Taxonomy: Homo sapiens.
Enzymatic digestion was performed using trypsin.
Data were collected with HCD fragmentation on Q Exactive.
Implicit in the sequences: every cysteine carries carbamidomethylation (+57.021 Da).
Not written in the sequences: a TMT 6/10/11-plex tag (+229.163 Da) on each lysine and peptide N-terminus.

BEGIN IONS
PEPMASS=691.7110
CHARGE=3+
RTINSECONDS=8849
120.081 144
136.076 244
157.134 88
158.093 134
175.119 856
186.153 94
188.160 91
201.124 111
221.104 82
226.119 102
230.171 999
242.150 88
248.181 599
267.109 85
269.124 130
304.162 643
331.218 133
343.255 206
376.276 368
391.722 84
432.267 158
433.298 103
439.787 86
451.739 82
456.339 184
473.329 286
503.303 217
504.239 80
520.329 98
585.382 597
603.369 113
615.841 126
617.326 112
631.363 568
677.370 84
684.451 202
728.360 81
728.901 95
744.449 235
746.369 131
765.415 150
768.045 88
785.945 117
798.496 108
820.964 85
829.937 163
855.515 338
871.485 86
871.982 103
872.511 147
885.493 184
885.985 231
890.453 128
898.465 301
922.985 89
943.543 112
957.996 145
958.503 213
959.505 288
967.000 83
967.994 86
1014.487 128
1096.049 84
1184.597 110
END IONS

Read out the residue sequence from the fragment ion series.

Precursor: m/z 691.7110; charge: 3+; neutral mass: 2072.111 Da.

Beginning at water plus a proton (19.018), read the y ions from the C-terminus:
y1 175.119: +156.101 = R
y2 304.162: +129.043 = E
y4 504.239: +200.077 = possibly A + E
y5 617.326: +113.087 = L/I
y6 746.369: +129.043 = E
Taking the last y ion from MH+ leaves 1326.75 = a gap (residues unknown)

We read the b series from the N-terminus, starting from a proton (1.007):
b1 331.218: +330.211 = T with the terminal +229.16
b2 432.267: +101.049 = T
b3 503.303: +71.036 = A
b4 631.363: +128.060 = Q
b5 744.449: +113.086 = L/I
b6 872.511: +128.062 = Q
b7 943.543: +71.032 = A

Joining the ladders at b 943.543 and y 746.369: 384.21 = a gap (residues unknown)

Reading, N- to C-terminus: TTAQLQA[384.21]EL[200.077]ER (unresolved stretches are given as masses). L is written for L/I.

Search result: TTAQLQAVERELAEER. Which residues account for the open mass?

384.21 = VER (calculated 384.212)
200.077 = AE (calculated 200.080)
The whole peptide comes to 2072.106 Da, against 2072.111 measured.

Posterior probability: 99%
Interpreted peaks: 175.119 is y1; 304.162 is y2; 504.239 is y4; 617.326 is y5; 746.369 is y6; 451.739 is y7++; 331.218 is b1; 432.267 is b2; 503.303 is b3; 631.363 is b4; 744.449 is b5; 872.511 is b6; 943.543 is b7; 728.901 is b11++; 820.964 is b13++; 885.493 is b14++; 158.093 is y1-NH3; 728.360 is y6-H2O; 1014.487 is y8-NH3; 1184.597 is y10-NH3; 603.369 is a4; 230.171 is tag ion